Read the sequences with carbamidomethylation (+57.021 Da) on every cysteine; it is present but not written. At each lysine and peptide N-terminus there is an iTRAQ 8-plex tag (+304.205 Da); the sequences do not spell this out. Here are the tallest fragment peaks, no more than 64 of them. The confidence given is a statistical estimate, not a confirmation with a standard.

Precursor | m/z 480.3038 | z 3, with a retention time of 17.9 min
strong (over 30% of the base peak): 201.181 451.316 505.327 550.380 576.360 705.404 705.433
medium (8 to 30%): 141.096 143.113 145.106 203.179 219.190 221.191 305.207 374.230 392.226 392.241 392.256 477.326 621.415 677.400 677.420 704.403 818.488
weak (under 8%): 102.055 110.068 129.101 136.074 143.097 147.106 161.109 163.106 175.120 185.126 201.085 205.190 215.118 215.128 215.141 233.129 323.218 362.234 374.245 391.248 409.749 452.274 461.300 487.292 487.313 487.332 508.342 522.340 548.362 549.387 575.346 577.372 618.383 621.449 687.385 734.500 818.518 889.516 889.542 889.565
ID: SLAEIAVK (prob. 99%)
Modifications: only the fixed ones
Molecular formula: C51[13C]14H115N15[15N]2O18
Theoretical neutral mass: 1437.9016 Da
Mass error: -8.4 ppm
Matched intensity: 51%
Observed mass: 1437.890 Da
Fragment ions: immonium E at 102.055; internal-LA at 185.126; internal-AE at 201.085; b1 at 392.241; y1 at 451.316; a2 at 477.326; b2-18 at 487.313; b2 at 505.327; a3 at 548.362; y2 at 550.380; b3 at 576.360; y3 at 621.415; b4-18 at 687.385; b4 at 705.404; y4 at 734.500; b5 at 818.488; b6 at 889.516

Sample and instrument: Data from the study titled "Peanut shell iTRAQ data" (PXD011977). The sample analysed here came from Arachis hypogaea. Sample conditions: run type: fraction series; material: shell; extract: high-pH reversed-phase peptide fraction; itraq channels: mixed treatment conditions. The proteins were cleaved with trypsin. MS/MS acquired on TripleTOF 5600.